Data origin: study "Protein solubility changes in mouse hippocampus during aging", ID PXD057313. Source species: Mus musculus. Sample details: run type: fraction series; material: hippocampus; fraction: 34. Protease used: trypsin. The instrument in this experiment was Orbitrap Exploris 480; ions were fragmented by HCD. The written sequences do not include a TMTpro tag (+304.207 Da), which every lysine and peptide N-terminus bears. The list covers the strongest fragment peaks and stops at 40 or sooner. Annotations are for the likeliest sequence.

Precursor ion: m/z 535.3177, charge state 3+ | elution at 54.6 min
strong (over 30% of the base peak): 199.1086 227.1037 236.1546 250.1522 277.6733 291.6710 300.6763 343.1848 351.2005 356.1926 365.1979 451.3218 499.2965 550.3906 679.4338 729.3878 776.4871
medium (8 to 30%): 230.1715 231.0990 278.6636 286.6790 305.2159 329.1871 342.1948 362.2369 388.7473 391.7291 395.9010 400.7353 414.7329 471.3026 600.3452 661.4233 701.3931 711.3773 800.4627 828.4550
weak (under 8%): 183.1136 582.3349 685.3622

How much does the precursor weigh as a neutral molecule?
1602.931 Da; that is (m/z − 1.00728) times 3.

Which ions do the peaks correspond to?
y1 = 451.3218, y2 = 550.3906, y3 = 679.4338, y4 = 776.4871, y4^2 = 388.7473, b1 = 362.2369, b2 = 499.2965, b2^2 = 250.1522, b3 = 600.3452, b3^2 = 300.6763, b4 = 729.3878, b4^2 = 365.1979, b5 = 828.4550, b5^2 = 414.7329, y3-18 = 661.4233, b3-18 = 582.3349, b3-18^2 = 291.6710, b4-18 = 711.3773, b4-18^2 = 356.1926, a2 = 471.3026, a4 = 701.3931, a5 = 800.4627, int(PE-28) = 199.1086, int(PE) = 227.1037, int(TE) = 231.0990, whole tag = 305.2159

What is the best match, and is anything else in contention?
GHTEVPEVK
Assignment confidence: 0.99

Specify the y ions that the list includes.
y1, y2, y3 and y4.